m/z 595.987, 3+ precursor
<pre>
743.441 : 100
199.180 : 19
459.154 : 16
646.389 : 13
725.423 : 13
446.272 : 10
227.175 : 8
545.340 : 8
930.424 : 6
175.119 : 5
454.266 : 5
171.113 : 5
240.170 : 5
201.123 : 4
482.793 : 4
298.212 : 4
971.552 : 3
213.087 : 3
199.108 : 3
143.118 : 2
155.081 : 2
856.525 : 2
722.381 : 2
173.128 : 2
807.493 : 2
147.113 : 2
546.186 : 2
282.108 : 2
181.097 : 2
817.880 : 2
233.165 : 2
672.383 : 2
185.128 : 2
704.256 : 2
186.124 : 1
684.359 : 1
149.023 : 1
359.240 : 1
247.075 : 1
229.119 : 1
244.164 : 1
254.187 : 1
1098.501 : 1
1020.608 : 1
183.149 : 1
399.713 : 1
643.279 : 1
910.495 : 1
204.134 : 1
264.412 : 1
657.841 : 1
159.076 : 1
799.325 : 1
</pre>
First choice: IIASSPDMDLPTVSALR - high
Chemical formula: C77H132N20O26S
Calculated mass: 1784.9342 Da
Explained intensity: 80%
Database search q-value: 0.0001
Organism: Mus musculus
Peak labels:
- 159.076: internal AS
- 171.113: internal PT-28
- 173.128: internal TV-28
- 175.119: y1
- 181.097: internal PT-18
- 185.128: internal IA
- 199.108: internal PT
- 199.180: a2
- 201.123: internal TV
- 213.087: internal PD
- 227.175: b2
- 229.119: internal DL
- 247.075: internal DM
- 298.212: b3
- 359.240: y3
- 446.272: y4
- 454.266: b5-18
- 459.154: internal PDMD
- 545.340: y5
- 646.389: y6
- 657.841: y12(2+)
- 684.359: b7
- 743.441: y7
- 856.525: y8
- 930.424: b9
- 971.552: y9

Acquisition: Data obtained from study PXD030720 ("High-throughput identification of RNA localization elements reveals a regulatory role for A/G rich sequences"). The sample is from Mus musculus. The study identifies RNA sequence elements in mouse 3′ UTRs that direct transcripts to neurites, using a massively parallel reporter assay in neuronal cell lines. Proteins binding the identified localization elements were found by pull-down with desthiobiotinylated RNA probes from lysates of differentiated CAD or N2a cells, followed by LC-MS/MS. Experimental condition: material: RNA pull-down eluate from differentiated neuronal cell lysate; extract: desthiobiotinylated RNA affinity purification. Enzyme used for proteolysis: trypsin. The experiment used Q Exactive HF as its mass spectrometer. Note that fragments of known charge are reported as if singly charged.